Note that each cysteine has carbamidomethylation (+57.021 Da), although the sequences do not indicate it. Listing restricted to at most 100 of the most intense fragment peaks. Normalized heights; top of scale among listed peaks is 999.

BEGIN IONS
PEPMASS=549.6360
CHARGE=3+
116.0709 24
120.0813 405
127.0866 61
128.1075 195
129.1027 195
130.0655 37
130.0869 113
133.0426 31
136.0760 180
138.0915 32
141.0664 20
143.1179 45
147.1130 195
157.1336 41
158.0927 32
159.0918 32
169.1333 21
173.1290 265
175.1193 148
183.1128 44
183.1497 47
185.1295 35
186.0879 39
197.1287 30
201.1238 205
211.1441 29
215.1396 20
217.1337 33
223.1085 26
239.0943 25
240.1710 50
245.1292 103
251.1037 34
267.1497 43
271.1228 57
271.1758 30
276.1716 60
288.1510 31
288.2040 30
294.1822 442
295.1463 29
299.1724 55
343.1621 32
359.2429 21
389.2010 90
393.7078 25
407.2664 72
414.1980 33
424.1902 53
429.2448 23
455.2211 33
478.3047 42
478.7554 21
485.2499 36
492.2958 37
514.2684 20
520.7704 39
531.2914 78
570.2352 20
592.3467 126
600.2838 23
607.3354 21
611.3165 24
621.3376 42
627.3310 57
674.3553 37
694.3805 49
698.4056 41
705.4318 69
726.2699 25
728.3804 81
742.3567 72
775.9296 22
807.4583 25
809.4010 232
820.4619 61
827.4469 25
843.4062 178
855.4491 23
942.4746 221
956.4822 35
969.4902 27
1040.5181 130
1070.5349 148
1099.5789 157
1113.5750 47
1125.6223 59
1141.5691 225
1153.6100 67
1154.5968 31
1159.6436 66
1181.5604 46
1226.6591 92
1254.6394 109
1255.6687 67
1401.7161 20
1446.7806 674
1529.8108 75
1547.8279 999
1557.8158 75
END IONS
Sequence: VTMRPLEDINAIFK (0.55); or VTMRPIEDINAIFK (0.40)
Neutral mass: 1645.886 Da
Peak identities (best match): immonium F 120.0813 | y_1-H2O 129.1027 | y_1-NH3 130.0869 | y_1 147.1130 | internal AI-CO 157.1336 | internal NA-CO 158.0927 | a_2 173.1290 | b_2-H2O 183.1128 | internal PL-CO 183.1497 | internal AI 185.1295 | internal NA 186.0879 | b_2 201.1238 | internal PL 211.1441 | y_2-H2O 276.1716 | internal MR 288.1510 | y_2 294.1822 | internal INA 299.1724 | internal DIN 343.1621 | internal TMR 389.2010 | y_3 407.2664 | internal DINA 414.1980 | y_4 478.3047 | y_5 592.3467 | b_6 698.4056 | y_6 705.4318 | y_7 820.4619 | b_7 827.4469 | b_8 942.4746 | y_10 1159.6436 | y_12 1446.7806 | y_13-H2O 1529.8108 | y_13 1547.8279

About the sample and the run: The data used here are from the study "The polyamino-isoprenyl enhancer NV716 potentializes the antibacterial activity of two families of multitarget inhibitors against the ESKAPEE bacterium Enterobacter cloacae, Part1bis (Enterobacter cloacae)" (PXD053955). Organism: Enterobacter cloacae. The sample: strain: ATCC 23355; material: cell lysate; extract: streptavidin enrichment of click-labelled proteins. Proteins were cut into peptides with trypsin. Measured on Q Exactive Plus. Where isotope peaks gave a fragment's charge, it was converted to its singly charged m/z.